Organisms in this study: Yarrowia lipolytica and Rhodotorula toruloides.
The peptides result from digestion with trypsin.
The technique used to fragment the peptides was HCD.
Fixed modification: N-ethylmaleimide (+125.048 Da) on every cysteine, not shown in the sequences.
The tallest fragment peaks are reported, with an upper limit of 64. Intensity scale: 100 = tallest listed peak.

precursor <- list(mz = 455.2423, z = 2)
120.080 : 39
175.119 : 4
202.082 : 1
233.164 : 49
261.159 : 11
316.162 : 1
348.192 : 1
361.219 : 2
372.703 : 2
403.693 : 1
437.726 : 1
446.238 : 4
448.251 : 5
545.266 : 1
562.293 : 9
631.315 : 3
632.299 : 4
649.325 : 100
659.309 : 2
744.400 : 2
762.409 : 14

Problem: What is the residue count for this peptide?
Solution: It has 8 residues.

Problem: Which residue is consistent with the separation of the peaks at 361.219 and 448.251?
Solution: Gap 87.032: serine (S), residue mass 87.032.

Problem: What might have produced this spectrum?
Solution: {"FLSNSSVR": "confident"}

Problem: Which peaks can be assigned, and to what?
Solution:
- 120.08: F immonium
- 175.12: y1
- 202.08: SN internal
- 233.16: a2
- 261.16: b2
- 316.16: y6-H2O++
- 348.19: b3
- 361.22: y3
- 372.70: y7-H2O++
- 446.24: precursor-H2O++
- 448.25: y4
- 545.27: y5-NH3
- 562.29: y5
- 631.32: y6-H2O
- 632.30: y6-NH3
- 649.33: y6
- 744.40: y7-H2O
- 762.41: y7